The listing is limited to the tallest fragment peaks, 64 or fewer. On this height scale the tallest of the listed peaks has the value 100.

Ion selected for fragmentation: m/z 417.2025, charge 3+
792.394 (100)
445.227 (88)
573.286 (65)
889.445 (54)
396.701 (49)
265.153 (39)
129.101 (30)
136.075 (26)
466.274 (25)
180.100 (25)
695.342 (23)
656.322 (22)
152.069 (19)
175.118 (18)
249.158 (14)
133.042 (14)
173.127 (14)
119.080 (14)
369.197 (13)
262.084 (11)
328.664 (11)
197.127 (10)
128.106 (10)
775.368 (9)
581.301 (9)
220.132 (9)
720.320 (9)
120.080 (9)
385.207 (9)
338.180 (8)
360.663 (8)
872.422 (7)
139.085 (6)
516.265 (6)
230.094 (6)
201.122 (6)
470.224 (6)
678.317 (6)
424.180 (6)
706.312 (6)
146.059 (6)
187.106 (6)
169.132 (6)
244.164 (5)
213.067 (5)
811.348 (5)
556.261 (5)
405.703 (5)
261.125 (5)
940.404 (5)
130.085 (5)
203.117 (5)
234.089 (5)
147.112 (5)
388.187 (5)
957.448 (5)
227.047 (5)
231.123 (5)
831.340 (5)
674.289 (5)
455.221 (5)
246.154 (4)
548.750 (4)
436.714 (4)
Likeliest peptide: VTC(cam)PPNDKYR
Assignment confidence: 0.99
Mods: carbamidomethylation on C3
Formula: C53H84N16O17S
Intensity explained: 52%
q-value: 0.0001
Species: Mus musculus
Precursor neutral mass: 1248.586 Da
Order not fixed by the main ion series: V1-T2
Fragment matches: y1 at 175.118 | y2 at 338.180 | y3 at 466.274 | y4 at 581.301 | y5 at 695.342 | y6 at 792.394 | y6^2 at 396.701 | y7 at 889.445 | y7^2 at 445.227 | b2 at 201.122 | y5-NH3 at 678.317 | y6-NH3 at 775.368 | y6-NH3^2 at 388.187 | y7-NH3 at 872.422 | y7-NH3^2 at 436.714 | a2 at 173.127 | int. TC(cam)-CO at 234.089 | int. TC(cam) at 262.084 | int. PPND at 424.180 | int. PNDK at 455.221 | immonium C(cam) at 133.042 | immonium Y at 136.075

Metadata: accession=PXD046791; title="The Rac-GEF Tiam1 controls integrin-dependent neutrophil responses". This sample is of Mus musculus origin. The sample: material: neutrophils; treatment: fMLP; bait GST-Rac1-G15A; extract: GST-Rac1-G15A pull-down, high-pH reversed-phase fractions. Digest: trypsin. Instrument: Orbitrap Fusion Lumos, HCD.